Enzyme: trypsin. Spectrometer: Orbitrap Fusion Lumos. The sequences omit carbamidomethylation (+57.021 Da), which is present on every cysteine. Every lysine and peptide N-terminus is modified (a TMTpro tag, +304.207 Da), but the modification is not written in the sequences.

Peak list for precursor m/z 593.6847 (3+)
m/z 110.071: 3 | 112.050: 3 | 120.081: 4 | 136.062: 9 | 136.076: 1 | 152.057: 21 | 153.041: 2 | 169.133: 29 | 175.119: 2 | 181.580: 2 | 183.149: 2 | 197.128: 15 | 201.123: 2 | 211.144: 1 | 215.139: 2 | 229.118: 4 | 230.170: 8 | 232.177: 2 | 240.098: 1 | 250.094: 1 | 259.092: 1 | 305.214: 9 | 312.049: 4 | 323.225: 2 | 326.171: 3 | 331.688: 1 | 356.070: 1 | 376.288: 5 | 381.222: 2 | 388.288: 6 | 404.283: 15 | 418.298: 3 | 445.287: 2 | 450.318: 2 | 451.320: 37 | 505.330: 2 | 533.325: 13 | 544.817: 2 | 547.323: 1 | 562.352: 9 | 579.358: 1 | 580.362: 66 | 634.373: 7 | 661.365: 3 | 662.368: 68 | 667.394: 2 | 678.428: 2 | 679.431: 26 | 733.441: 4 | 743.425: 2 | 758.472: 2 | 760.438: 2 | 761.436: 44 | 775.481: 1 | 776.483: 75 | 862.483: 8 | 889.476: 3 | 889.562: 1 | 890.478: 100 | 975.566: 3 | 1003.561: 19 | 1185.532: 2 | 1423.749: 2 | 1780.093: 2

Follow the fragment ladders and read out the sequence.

The neutral mass of the precursor (m/z 593.6847, 3+) is 1778.032 Da.

Beginning at water plus a proton (19.018), read the y ions from the C-terminus:
y1 451.320: +432.302 = K(+304.21)
y2 580.362: +129.042 = E
y3 679.431: +99.069 = V
y4 776.483: +97.052 = P
y5 889.562: +113.079 = L/I
Spacing between the final y ion and MH+: 889.48 = an unresolved gap

Beginning at a proton (1.007), read the b ions from the N-terminus:
b1 404.283: +403.276 = V with the terminal +304.21
b2 533.325: +129.042 = E
b3 662.368: +129.043 = E
b4 761.436: +99.068 = V
b5 890.478: +129.042 = E
b6 1003.561: +113.083 = L/I

The spectrum is assigned to VEEVELPVEK, calculated mass 1778.032 Da. Telling L from I takes more than these masses.

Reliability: 99%
Annotated peaks:
451.32 y1+
580.36 y2+
679.43 y3+
776.48 y4+
889.56 y5+
445.29 y5++
404.28 b1+
533.33 b2+
662.37 b3+
761.44 b4+
890.48 b5+
1003.56 b6+
562.35 y2-H2O+
758.47 y4-H2O+
743.43 b4-H2O+
376.29 a1+
505.33 a2+
634.37 a3+
733.44 a4+
862.48 a5+
975.57 a6+
169.13 internal-PV-CO
183.15 internal-LP-CO
197.13 internal-PV
201.12 internal-EV-CO
211.14 internal-LP
229.12 internal-EV
259.09 internal-EE
326.17 internal-PVE
305.21 cleaved tag